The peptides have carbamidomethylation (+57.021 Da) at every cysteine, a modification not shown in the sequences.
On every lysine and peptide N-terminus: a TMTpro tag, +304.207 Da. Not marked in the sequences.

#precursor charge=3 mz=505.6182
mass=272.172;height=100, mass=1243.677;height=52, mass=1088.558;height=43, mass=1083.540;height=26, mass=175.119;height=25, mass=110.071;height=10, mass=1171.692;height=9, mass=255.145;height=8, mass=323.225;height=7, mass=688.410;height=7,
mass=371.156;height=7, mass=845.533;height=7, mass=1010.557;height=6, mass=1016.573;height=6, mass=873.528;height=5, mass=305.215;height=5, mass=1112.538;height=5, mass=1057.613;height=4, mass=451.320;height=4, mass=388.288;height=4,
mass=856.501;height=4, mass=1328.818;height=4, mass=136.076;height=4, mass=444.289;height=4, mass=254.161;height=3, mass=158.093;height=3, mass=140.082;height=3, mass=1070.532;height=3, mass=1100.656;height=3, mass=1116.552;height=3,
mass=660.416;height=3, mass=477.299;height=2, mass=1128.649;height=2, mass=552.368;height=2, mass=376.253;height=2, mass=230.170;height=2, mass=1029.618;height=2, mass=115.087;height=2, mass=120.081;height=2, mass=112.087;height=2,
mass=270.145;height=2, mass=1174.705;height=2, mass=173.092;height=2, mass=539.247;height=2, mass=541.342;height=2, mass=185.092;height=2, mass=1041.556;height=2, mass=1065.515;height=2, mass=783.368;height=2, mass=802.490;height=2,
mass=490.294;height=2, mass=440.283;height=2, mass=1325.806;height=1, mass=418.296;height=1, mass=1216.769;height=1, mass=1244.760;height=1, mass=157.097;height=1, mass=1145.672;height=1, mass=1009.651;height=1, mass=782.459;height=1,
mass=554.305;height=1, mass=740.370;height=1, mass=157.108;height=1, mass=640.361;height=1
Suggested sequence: RPFPAPSADPR
Certainty: high
Modified residues: only the fixed ones | Chemical formula: C62[13C]7H108N18[15N]2O18 | Monoisotopic mass: 1513.8326 Da | Bond coverage: 6 of 10 | Source protein: Proline rich 18 (Prr18, A0A8I6AGM4) | Location: 177-187 | Residues the ladder does not order: R1-P4, P6-S7
Annotation: 112.09 [immonium R-NH3] | 120.08 [immonium F] | 157.10 [PS-CO internal] | 157.11 [y1-H2O] | 158.09 [y1-NH3] | 175.12 [y1] | 185.09 [PS internal] | 254.16 [y2-H2O] | 255.15 [y2-NH3] | 272.17 [y2] | 305.22 [whole tag] | 371.16 [PSAD internal] | 539.25 [PAPSAD internal] | 541.34 [b2-NH3] | 688.41 [b3-NH3] | 802.49 [b4] | 845.53 [a5] | 856.50 [b5-NH3] | 873.53 [b5] | 1029.62 [a7] | 1057.61 [b7] | 1100.66 [a8] | 1128.65 [b8] | 1243.68 [b9]

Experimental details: Material from Rattus norvegicus was analysed. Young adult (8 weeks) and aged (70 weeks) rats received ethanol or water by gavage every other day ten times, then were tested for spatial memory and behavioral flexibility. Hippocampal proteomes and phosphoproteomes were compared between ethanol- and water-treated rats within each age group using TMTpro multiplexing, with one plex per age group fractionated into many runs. Sample details: material: hippocampus; time: young adult (8 weeks old at start); tmt mix: ethanol gavage and water gavage rats; fraction: 4. The digesting enzyme was trypsin. Instrument = Q Exactive HF.